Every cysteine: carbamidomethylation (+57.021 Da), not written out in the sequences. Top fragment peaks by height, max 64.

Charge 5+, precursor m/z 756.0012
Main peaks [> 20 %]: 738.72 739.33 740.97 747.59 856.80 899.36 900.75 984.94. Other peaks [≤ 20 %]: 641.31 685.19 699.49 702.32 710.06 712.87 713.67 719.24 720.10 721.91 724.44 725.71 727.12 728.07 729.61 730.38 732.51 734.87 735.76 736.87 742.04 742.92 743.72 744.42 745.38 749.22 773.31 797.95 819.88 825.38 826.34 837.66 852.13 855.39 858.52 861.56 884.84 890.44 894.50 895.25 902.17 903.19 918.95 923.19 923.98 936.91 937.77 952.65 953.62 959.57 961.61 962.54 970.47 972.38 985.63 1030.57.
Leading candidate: SPGLFSVHPSTGVITTVSHYLDREVVDKYSLIMK (90%)
Mods: none | Elemental formula: C171H271N43O51S | Precursor mass error: +1.1 ppm | Protein match: Desmocollin-3 (DSC3, Q14574) | Residues the ladder does not order: S1-H8, P9-S18, H19-K34
Ions assigned: 825.38 -> b8; 884.84 -> b18²⁺; 740.97 -> b15²⁺ or y12²⁺; 894.50 -> a9 or b25³⁺

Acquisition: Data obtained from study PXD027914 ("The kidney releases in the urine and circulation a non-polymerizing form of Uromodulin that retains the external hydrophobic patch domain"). Sample from Homo sapiens. Sample conditions: method: Orbitrap Fusion Lumos, trypsin digest, CID. Protease used: trypsin. Method used for fragmentation: CID. Low-resolution MS/MS; allow 0.5 m/z on fragment masses.